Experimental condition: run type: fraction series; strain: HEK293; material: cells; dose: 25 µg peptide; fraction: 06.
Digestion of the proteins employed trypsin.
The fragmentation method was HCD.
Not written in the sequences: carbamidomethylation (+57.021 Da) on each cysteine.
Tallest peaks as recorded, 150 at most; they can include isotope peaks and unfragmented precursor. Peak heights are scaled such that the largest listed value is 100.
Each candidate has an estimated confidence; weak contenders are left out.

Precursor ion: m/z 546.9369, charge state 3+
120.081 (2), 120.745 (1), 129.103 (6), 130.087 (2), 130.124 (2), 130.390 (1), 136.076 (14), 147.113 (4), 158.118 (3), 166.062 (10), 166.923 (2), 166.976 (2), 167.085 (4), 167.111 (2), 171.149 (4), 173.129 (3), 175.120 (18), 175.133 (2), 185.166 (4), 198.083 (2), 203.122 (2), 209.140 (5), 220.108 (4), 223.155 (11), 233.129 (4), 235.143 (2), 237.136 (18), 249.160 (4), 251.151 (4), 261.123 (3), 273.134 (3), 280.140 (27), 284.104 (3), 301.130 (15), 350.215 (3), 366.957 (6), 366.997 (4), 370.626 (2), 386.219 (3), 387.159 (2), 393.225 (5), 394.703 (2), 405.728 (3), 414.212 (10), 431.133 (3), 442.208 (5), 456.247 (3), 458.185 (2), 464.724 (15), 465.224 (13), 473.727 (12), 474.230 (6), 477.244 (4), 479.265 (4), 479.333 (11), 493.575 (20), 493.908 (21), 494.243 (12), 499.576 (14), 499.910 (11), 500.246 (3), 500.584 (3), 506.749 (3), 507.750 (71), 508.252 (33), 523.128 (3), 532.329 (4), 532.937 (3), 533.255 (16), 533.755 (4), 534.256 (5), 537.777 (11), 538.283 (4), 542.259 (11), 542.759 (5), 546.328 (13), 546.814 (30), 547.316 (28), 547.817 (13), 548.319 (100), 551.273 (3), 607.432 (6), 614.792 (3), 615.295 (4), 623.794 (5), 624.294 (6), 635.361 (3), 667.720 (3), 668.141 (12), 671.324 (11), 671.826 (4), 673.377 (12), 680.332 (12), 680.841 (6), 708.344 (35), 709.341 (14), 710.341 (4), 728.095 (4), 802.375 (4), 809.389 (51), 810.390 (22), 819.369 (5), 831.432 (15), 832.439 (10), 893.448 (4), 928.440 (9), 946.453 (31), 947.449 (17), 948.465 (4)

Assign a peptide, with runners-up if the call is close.
(carb)-VHIYHHTGNNTFR
Estimated confidence: secure
Lower-ranked matches: none

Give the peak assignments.
120.081 is immonium F | 136.076 is immonium Y | 175.120 is y1 | 280.140 is b2 | 393.225 is b3 | 414.212 is int. HIY | 464.724 is y8-H2O++ | 465.224 is y8-H2O++ iso1 | 473.727 is y8++ | 474.230 is y8++ iso1 | 499.576 is y12+++ | 499.910 is y12+++ iso1 | 500.246 is y12+++ iso2 | 500.584 is y12+++ iso3 | 533.255 is y9-H2O++ | 533.755 is y9-H2O++ iso1 | 534.256 is y9-H2O++ iso2 | 542.259 is y9++ | 542.759 is y9++ iso1 | 551.273 is int. HIYH | 614.792 is y10-H2O++ | 615.295 is y10-H2O++ iso1 | 623.794 is y10++ | 624.294 is y10++ iso1 | 671.324 is y11-H2O++ | 671.826 is y11-H2O++ iso1 | 680.332 is y11++ | 708.344 is y6 | 709.341 is y6 iso1 | 710.341 is y6 iso2 | 809.389 is y7 | 810.390 is y7 iso1 | 928.440 is y8-H2O | 946.453 is y8 | 947.449 is y8 iso1